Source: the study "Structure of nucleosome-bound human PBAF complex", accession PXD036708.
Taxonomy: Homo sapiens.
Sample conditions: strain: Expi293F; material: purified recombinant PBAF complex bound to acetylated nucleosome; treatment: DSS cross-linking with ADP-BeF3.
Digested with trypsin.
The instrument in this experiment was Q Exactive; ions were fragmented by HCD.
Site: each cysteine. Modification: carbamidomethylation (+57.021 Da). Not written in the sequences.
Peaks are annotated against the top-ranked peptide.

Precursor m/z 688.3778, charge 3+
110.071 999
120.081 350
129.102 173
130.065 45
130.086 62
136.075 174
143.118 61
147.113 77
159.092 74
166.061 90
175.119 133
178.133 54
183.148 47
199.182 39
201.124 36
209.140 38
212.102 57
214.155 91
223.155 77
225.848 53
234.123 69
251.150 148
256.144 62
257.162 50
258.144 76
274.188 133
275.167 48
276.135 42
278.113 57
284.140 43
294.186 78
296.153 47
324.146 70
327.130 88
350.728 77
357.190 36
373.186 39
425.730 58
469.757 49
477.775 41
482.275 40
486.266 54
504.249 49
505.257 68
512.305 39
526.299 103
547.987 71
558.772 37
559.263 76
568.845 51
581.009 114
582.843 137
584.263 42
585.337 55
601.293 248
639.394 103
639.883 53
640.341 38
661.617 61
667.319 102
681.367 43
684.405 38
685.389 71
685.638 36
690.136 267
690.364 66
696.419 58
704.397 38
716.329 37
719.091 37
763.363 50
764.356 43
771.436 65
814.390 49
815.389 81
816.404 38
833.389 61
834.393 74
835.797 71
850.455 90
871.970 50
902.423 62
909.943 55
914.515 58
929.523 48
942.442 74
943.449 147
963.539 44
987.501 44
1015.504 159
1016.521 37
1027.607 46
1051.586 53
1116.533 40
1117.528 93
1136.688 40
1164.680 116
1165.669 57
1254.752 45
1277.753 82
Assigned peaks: {"175.119": "y1", "274.188": "y2", "486.266": "y4", "585.337": "y5", "684.405": "y6", "771.436": "y7", "987.501": "y9", "850.455": "b7", "425.730": "b7²⁺", "963.539": "b8", "482.275": "b8²⁺", "690.364": "b12²⁺", "257.162": "y2-NH3", "681.367": "b12-H2O²⁺", "110.071": "imm H"}
Top candidate: NHRLISEILSESVVPDVR
Certainty: 0.99
Elemental formula: C89H151N27O29
Calculated monoisotopic mass: 2062.1171 Da
Precursor mass error: -2.7 ppm
Matched intensity: 23%
Source protein: SWI/SNF-related matrix-associated actin-dependent regulator of chromatin subfamily E member 1 (SMARCE1, Q969G3)
Measured neutral mass: 2062.112 Da
Order not fixed by the main ion series: N1-E7, S10-E11, P15-D16